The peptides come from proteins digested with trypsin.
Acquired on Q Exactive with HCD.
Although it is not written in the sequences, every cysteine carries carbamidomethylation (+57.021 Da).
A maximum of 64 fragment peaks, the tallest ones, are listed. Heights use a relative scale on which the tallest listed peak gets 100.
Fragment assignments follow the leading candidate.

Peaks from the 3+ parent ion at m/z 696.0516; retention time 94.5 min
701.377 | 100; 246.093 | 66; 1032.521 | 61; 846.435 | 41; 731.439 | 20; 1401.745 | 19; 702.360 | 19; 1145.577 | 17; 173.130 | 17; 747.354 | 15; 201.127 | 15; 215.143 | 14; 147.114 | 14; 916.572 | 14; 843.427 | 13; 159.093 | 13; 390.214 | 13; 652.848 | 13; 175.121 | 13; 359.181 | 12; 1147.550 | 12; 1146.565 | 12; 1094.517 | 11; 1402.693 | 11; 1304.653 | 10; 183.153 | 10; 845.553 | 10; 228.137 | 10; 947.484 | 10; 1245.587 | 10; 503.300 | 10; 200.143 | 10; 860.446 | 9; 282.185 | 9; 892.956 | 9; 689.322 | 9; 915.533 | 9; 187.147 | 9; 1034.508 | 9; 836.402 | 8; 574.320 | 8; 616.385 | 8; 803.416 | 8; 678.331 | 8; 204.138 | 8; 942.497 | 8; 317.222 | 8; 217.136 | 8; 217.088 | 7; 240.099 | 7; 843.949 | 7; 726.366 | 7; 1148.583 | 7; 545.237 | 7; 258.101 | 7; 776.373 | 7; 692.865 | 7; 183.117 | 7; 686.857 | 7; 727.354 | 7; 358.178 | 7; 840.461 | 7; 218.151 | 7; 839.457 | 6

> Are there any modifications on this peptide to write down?
Modifications to report: none.

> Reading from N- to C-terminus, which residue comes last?
It is arginine (R).

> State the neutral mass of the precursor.
2085.133 Da; that is (m/z − 1.00728) times 3.

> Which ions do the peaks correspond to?
175.121 is y1, 390.214 is y3, 747.354 is y6, 860.446 is y7, 947.484 is y8, 652.848 is y11 2+, 1401.745 is y12, 701.377 is y12 2+, 215.143 is b2, 843.427 is y7-NH3, 692.865 is y12-NH3 2+, 840.461 is b16-NH3 2+, 187.147 is a2, 282.185 is int. ALP, 358.178 is int. GTQA

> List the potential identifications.
LTGTQALPPLFSLGYHQSR
Certainty: 99%
Alternative assignments: n/a

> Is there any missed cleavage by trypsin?
No, none.

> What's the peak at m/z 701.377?
m/z 701.377 is labelled y12 2+, which refers to the last 12 residues (PPLFSLGYHQSR), charge 2+.

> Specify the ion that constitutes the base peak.
The peak at m/z 701.377 is assigned to y12 2+, which represents the last 12 residues (PPLFSLGYHQSR), charge 2+.

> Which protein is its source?
Neutral alpha-glucosidase AB (GANAB, Q14697), residues 382 to 400.